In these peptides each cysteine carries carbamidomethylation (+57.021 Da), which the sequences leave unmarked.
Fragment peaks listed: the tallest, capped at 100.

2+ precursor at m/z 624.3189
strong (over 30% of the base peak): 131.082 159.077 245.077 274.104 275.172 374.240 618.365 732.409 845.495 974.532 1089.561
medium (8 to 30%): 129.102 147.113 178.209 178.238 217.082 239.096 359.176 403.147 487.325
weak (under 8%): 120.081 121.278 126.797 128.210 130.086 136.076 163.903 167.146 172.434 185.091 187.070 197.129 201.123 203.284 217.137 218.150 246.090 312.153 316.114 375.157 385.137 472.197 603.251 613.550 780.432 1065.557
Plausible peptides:
#1 SADELNMLVGAK (0.99)
Mods: none | Molecular formula: C52H90N14O19S | Explained intensity: 87% | Bonds covered: 10 of 11 | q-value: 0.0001 | Residues the ladder does not order: S1-A2
Ions assigned: 129.102 -> y1-H2O; 130.086 -> y1-NH3; 131.082 -> a2; 147.113 -> y1; 159.077 -> b2; 187.070 -> int. AD; 201.123 -> y2-NH3; 217.082 -> int. DE-CO; 218.150 -> y2; 245.077 -> int. DE; 246.090 -> int. NM; 274.104 -> b3; 275.172 -> y3; 316.114 -> int. ADE; 359.176 -> int. LNM; 374.240 -> y4; 385.137 -> b4-H2O; 403.147 -> b4; 487.325 -> y5; 618.365 -> y6; 732.409 -> y7; 845.495 -> y8; 974.532 -> y9; 1089.561 -> y10

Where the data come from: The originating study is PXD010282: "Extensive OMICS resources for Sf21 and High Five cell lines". Species listed for the study: Spodoptera frugiperda and Trichoplusia ni. Recorded for this sample: strain: High Five; material: cells; extract: tryptic peptides, high pH reversed-phase prefractionated; method: MaxQuant Andromeda peak list, HCD FTMS. Digestion: trypsin. The software merged each recognised isotope cluster into one peak at charge 1.